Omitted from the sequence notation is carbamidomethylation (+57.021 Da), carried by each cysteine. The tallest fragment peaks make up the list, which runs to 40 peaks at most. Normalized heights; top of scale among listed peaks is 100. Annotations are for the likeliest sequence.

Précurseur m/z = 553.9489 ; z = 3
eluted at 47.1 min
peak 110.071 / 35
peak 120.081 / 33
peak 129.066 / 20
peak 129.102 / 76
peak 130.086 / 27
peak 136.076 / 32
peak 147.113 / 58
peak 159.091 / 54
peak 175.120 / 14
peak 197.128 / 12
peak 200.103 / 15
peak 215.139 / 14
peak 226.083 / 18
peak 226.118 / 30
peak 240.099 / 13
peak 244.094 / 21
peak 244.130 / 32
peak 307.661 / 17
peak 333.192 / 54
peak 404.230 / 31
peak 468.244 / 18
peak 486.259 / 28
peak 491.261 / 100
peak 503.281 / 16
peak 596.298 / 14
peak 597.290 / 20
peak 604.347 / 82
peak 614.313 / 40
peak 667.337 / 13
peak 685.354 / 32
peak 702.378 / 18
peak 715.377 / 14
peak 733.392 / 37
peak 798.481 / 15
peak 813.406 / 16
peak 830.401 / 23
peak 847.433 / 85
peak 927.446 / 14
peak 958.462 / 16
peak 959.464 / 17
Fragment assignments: 147.113 -> y1+, 333.192 -> y2+, 404.230 -> y3+, 491.261 -> y4+, 604.347 -> y5+, 733.392 -> y6+, 847.433 -> y7+, 244.130 -> b2+, 486.259 -> b4+, 614.313 -> b5+, 307.661 -> b5++, 685.354 -> b6+, 813.406 -> b7+, 927.446 -> b8+, 129.102 -> y1-H2O+, 130.086 -> y1-NH3+, 715.377 -> y6-H2O+, 830.401 -> y7-NH3+, 958.462 -> y8-NH3+, 226.118 -> b2-H2O+, 468.244 -> b4-H2O+, 596.298 -> b5-H2O+, 597.290 -> b5-NH3+, 667.337 -> b6-H2O+, 200.103 -> internal QA, 226.083 -> internal NE-H2O, 244.094 -> internal NE, 159.091 -> immonium W, 959.464 -> y8-NH3+ M+1
First choice: DKLEQAQNELSAWK
Certainty: firm, 99%
Modifications: none
Chemical formula: C72H114N20O25
Precursor mass error: -0.9 ppm
Matched intensity: 82%
Residues the ladder does not order: D1-K2, L3-E4

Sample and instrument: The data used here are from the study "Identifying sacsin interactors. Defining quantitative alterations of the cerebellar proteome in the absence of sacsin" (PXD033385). Organisms in this study: Homo sapiens and Mus musculus. Recorded for this sample: strain: C57BL/6; material: cerebellum; genotype: wild type; extract: whole tissue lysate (8 M urea); method: Orbitrap Exploris 480. The protein sample was treated with trypsin for digestion. The fragmentation method was HCD.